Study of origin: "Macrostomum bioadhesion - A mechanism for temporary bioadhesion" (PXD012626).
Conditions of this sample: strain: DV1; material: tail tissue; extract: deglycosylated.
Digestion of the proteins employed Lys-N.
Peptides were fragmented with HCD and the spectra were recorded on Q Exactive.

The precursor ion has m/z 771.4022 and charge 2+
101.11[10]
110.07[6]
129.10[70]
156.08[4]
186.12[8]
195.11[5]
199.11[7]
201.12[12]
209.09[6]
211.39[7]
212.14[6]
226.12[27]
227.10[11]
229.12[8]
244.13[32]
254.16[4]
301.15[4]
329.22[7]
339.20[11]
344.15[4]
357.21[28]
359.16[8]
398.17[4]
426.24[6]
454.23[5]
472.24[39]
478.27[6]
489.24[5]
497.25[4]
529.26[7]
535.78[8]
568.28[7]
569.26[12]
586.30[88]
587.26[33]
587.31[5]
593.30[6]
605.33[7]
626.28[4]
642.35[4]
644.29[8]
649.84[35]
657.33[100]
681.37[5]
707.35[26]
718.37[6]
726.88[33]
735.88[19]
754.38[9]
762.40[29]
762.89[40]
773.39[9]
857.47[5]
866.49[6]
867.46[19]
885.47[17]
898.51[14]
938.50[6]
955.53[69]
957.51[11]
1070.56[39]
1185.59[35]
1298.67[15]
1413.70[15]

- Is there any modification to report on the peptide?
  No reportable modification.

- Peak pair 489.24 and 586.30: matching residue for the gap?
  The two peaks differ by 97.06; this matches proline (P), residue mass 97.05.

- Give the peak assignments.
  {"101.11": "a1", "186.12": "internal-GK", "201.12": "internal-DI-CO", "226.12": "b2-H2O", "227.10": "b2-NH3", "229.12": "internal-DI", "244.13": "b2", "254.16": "internal-PR", "301.15": "internal-DGK", "329.22": "a3", "339.20": "b3-H2O", "344.15": "internal-DID", "357.21": "b3", "454.23": "b4-H2O", "472.24": "b4", "478.27": "y9(2+)", "489.24": "y4", "497.25": "internal-PRQD", "535.78": "y10(2+)", "568.28": "y5-H2O", "586.30": "y5", "593.30": "y11(2+)", "605.33": "b11(2+)", "626.28": "b6-H2O", "644.29": "b6", "649.84": "y12(2+)", "657.33": "y6", "707.35": "y13(2+)", "718.37": "b13-NH3(2+)", "726.88": "b13(2+)", "754.38": "b7-H2O", "762.40": "precursor-H2O(2+)", "762.89": "precursor-NH3(2+)", "857.47": "a8", "867.46": "b8-H2O", "885.47": "b8", "898.51": "y8", "938.50": "b9-H2O", "955.53": "y9", "1070.56": "y10", "1185.59": "y11", "1298.67": "y12", "1413.70": "y13"}

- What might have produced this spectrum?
  KDIDDGKIAPRQDA
Match probability: 0.99